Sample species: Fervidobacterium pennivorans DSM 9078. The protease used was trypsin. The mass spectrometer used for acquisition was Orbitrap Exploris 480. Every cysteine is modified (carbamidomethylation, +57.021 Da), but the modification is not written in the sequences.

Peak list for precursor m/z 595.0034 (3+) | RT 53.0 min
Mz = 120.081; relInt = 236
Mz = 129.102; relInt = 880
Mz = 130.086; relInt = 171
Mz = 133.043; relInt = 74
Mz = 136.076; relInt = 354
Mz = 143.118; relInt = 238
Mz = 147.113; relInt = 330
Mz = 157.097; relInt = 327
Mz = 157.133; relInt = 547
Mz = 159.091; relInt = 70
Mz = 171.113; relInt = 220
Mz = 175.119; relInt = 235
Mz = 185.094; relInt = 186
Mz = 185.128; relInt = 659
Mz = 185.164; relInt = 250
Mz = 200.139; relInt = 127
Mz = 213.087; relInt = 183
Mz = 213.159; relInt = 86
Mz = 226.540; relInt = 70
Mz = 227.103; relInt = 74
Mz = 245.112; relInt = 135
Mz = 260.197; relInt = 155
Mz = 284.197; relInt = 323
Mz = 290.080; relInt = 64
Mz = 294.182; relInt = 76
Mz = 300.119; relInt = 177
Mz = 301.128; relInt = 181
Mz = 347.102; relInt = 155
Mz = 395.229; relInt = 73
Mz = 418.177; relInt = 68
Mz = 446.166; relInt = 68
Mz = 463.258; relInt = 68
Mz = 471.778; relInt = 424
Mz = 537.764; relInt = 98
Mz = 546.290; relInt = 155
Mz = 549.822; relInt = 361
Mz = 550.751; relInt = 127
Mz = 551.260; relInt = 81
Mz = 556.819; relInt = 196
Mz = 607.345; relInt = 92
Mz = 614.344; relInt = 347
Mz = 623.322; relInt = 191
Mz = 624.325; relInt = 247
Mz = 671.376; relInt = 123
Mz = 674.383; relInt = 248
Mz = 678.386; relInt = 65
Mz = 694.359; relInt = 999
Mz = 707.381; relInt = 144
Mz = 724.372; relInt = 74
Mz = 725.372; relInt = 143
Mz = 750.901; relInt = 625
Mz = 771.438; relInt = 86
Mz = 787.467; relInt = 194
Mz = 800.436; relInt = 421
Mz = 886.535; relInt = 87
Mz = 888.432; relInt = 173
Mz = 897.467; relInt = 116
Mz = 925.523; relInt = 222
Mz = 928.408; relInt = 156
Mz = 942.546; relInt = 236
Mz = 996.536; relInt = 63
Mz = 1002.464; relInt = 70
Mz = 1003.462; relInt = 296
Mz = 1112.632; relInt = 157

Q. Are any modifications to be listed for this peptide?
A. No.

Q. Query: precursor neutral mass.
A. From (m/z − 1.00728) × 3 we get 1781.988 Da.

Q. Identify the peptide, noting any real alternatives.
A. GLAKEATPEVIKELER
Probability correct: 99%

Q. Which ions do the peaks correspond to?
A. 674.383 y5, 143.118 a2, 175.119 y1, 171.113 b2, 556.819 y9^2+, 787.467 y6, 1112.632 y9, 546.290 y4, 707.381 y12^2+, 671.376 b7, 897.467 b9, 607.345 y10^2+, 886.535 y7, 996.536 b10
Probable second peptide in the scan: SPDYTPMTFK (2+), giving 147.113 y1, 185.094 b2, 294.182 y2, 300.119 b3, 395.229 y3, 623.322 y5, 724.372 y6, 1002.464 y8